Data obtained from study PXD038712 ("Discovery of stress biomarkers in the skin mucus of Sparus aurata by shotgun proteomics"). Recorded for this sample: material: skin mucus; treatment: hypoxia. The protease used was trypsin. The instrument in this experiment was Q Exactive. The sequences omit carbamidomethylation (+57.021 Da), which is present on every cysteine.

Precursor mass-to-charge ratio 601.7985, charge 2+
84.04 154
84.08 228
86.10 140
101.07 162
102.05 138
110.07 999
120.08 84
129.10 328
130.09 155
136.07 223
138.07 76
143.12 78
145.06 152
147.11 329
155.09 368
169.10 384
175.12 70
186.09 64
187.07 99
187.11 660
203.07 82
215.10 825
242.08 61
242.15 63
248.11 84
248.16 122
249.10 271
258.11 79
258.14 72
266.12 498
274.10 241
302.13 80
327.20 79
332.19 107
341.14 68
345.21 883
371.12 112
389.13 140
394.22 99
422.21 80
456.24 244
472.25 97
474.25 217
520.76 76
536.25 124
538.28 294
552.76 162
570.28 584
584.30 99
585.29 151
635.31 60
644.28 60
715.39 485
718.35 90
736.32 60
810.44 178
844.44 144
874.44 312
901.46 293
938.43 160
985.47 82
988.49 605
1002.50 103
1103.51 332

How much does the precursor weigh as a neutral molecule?
1201.582 Da, found by subtracting 1.00728 from the m/z and multiplying the difference by 2.

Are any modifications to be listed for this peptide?
No modification to report.

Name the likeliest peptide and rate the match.
VDSGEIQEPTK (firm)

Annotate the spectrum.
84.04 imm E-H2O
84.08 imm K-NH3
86.10 imm L/I
101.07 imm Q
102.05 imm E
129.10 y1-H2O
130.09 y1-NH3
145.06 int. SG
147.11 y1
187.07 int. GE
187.11 a2
203.07 int. DS
215.10 b2
242.15 int. IQ
248.16 y2
258.11 int. QE
274.10 int. SGE
302.13 b3
327.20 y3-H2O
341.14 b4-H2O
345.21 y3
389.13 int. DSGE
456.24 y4-H2O
474.25 y4
584.30 y5-H2O
585.29 y5-NH3
715.39 y6
844.44 y7
901.46 y8
988.49 y9
1103.51 y10

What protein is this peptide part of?
PYM homolog 1, exon junction complex associated factor (PYM1, A0A671U422), residues 179 to 189.

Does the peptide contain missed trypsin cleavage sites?
Missed sites: 0.

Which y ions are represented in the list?
y1, y2, y3, y4, y6, y7, y8, y9 and y10.

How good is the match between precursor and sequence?
Compared with the calculated m/z (601.7986), the error amounts to -0.2 ppm.